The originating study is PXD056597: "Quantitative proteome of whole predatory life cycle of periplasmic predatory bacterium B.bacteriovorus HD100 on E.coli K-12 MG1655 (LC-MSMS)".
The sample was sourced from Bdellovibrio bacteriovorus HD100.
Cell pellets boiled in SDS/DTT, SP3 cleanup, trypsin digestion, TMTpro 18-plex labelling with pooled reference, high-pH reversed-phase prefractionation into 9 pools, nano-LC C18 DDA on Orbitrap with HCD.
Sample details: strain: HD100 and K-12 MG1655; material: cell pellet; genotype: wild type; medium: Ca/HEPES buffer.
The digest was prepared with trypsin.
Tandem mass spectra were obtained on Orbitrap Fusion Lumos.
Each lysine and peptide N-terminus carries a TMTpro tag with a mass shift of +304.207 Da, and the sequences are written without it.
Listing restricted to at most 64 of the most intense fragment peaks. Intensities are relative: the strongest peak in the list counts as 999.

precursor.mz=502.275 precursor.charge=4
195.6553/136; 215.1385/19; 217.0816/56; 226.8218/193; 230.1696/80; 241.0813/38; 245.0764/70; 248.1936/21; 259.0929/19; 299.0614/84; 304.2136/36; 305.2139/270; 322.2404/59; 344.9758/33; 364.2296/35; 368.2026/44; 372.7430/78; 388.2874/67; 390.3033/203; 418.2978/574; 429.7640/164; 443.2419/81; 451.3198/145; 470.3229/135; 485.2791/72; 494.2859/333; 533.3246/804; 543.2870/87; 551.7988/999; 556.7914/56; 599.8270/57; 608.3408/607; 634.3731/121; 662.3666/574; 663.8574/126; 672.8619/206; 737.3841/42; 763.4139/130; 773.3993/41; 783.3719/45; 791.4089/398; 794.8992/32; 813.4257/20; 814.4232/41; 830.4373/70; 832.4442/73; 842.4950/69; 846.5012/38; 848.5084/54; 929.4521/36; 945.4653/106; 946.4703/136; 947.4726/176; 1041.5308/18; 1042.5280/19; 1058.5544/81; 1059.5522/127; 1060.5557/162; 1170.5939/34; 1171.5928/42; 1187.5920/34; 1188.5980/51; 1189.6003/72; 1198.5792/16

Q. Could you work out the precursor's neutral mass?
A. 2005.071 Da = 4 × (m/z − 1.00728).

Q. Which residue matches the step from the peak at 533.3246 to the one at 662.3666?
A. It works out to 129.0420, which fits glutamate (E) (residue mass 129.0426).

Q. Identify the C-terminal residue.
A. Residue: lysine (K).

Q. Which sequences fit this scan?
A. IDEELDENHRK (confidence 0.99)

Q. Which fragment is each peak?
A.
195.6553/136 none; 215.1385/19 none; 217.0816/56 int DE-CO; 226.8218/193 none; 230.1696/80 none; 241.0813/38 int EE-H2O; 245.0764/70 int DE; 248.1936/21 none; 259.0929/19 int EE; 299.0614/84 none; 304.2136/36 y2++; 305.2139/270 tag ion; 322.2404/59 none; 344.9758/33 none; 364.2296/35 y3-NH3++; 368.2026/44 y6+++; 372.7430/78 y3++; 388.2874/67 none; 390.3033/203 a1; 418.2978/574 b1; 429.7640/164 y4++; 443.2419/81 none; 451.3198/145 y1; 470.3229/135 none; 485.2791/72 y5-H2O++; 494.2859/333 y5++; 533.3246/804 b2; 543.2870/87 y6-NH3++; 551.7988/999 y6++; 556.7914/56 none; 599.8270/57 y7-NH3++; 608.3408/607 y7++; 634.3731/121 a3; 662.3666/574 b3; 663.8574/126 y8-H2O++; 672.8619/206 y8++; 737.3841/42 y9++; 763.4139/130 a4; 773.3993/41 b4-H2O; 783.3719/45 none; 791.4089/398 b4; 794.8992/32 y10++; 813.4257/20 none; 814.4232/41 none; 830.4373/70 none; 832.4442/73 none; 842.4950/69 none; 846.5012/38 none; 848.5084/54 none; 929.4521/36 none; 945.4653/106 none; 946.4703/136 none; 947.4726/176 none; 1041.5308/18 none; 1042.5280/19 none; 1058.5544/81 none; 1059.5522/127 none; 1060.5557/162 none; 1170.5939/34 none; 1171.5928/42 none; 1187.5920/34 none; 1188.5980/51 none; 1189.6003/72 none; 1198.5792/16 none

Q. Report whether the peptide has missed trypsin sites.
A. Yes, 1: after R10.

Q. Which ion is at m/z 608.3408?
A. m/z 608.3408 is assigned as y7++, that is, the last 7 residues (LDENHRK), charge 2+.

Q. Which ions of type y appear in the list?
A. y1, y2, y3, y4, y5, y6, y7, y8, y9 and y10.

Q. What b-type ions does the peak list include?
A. b1, b2, b3 and b4.